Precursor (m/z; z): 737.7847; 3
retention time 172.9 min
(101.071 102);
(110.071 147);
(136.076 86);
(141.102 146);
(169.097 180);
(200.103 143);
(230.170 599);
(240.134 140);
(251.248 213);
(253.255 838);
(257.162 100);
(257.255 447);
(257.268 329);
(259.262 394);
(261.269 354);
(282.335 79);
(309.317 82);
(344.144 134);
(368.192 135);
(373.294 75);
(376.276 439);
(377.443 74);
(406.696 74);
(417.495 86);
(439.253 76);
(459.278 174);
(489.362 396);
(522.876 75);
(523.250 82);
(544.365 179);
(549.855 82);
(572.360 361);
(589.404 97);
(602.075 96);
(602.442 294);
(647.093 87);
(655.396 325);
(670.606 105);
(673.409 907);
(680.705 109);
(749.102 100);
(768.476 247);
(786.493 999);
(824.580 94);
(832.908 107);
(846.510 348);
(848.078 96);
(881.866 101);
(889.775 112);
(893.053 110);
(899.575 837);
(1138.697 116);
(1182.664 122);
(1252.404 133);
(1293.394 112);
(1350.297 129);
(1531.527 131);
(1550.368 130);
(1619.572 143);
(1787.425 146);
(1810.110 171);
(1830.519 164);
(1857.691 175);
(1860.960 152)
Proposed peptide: (tmt)-TQITILPAAQVEDLIK(tmt)
Posterior probability: 0.99
Precursor error: +1.4 ppm | Backbone bonds with an ion: 10 of 15 | Stretches of unproven order: T1-Q2, P7-A9, Q10-V11, E12-D13
Labelled peaks: b5 = 786.49, b4 = 673.41, b6 = 899.58, cleaved tag = 230.17, y1 = 376.28, y2 = 489.36, b3 = 572.36, y5 = 846.51, b4-H2O = 655.40, y3 = 602.44, b5-H2O = 768.48, int(PA) = 169.10, a3 = 544.37, b2 = 459.28, int(PA-CO) = 141.10, int(AQ) = 200.10, int(PAA) = 240.13, int(PAAQ) = 368.19, int(VED) = 344.14, b9 = 1138.70, immonium Q = 101.07

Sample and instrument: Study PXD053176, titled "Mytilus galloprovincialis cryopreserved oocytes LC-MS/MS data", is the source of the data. Material from Mytilus galloprovincialis was analysed. The enzyme used for digestion was trypsin. Instrument used: LTQ Orbitrap Elite.